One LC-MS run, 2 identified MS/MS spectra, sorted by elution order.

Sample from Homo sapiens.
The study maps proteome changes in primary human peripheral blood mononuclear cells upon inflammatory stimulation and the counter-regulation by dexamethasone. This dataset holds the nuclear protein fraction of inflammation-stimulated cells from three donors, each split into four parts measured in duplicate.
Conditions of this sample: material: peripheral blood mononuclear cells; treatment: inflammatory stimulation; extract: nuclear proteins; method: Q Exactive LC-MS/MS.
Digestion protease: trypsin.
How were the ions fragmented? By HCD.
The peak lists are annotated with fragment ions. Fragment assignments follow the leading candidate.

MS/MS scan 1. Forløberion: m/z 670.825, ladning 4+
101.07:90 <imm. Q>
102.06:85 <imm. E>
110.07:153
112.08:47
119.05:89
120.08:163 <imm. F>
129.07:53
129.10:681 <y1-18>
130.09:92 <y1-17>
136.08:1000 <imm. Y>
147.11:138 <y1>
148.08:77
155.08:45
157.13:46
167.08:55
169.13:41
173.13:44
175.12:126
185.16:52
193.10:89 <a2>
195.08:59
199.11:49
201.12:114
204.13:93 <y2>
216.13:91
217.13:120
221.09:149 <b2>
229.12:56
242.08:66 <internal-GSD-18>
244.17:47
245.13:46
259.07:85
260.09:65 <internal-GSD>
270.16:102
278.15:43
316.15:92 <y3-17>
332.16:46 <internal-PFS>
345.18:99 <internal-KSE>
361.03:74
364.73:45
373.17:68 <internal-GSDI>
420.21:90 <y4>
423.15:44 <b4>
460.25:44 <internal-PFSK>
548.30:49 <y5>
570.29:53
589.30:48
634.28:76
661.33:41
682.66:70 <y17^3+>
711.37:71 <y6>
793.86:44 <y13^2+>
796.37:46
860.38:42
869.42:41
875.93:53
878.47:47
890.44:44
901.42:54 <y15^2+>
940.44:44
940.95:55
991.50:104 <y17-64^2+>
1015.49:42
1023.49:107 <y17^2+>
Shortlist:
#1 YGSDIVPFSKVDEEQM(ox)KYKSEGK (prob. 0.90)
Mods: oxidation on M16
Elemental formula: C118H182N28O41S
Calculated mass: 2679.2738 Da
Intensity explained: 61%
Backbone bonds with an ion: 10 of 22
Observed mass: 2679.271 Da
Order taken from the database: Y1-G2, S3-D4, I5-V6, P7-F8, S9-K10, V11-K17, S20-E21

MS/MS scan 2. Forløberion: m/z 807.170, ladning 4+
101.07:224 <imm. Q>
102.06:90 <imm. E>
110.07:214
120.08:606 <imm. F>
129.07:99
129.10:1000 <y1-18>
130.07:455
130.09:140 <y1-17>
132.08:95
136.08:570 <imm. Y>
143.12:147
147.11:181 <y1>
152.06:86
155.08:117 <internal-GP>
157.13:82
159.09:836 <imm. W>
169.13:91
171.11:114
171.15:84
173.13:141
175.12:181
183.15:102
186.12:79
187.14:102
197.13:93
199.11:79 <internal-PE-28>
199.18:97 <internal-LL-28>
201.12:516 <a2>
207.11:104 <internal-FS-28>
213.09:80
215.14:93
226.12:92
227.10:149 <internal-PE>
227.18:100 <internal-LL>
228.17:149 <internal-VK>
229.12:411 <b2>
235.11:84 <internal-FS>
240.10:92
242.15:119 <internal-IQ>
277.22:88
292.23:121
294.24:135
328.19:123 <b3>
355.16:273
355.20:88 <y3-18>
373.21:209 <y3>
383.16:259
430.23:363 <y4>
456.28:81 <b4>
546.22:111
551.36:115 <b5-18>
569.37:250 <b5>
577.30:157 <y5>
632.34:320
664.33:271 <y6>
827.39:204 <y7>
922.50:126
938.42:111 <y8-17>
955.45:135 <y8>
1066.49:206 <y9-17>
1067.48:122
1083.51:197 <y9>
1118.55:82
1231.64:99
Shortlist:
#1 DIVKLPEKLLFSQGC(cam)NWIQQYSFGPEK at M+1 (prob. 0.85)
#2 other (prob. 0.15)
Mods: carbamidomethylation on C15
Elemental formula: C149H226N36O42S
Calculated mass: 3223.6376 Da
Intensity explained: 65%
Backbone bonds with an ion: 12 of 26
Observed mass: 3224.651 Da (M+1 peak)
Order taken from the database: D1-I2, P6-I18, P25-E26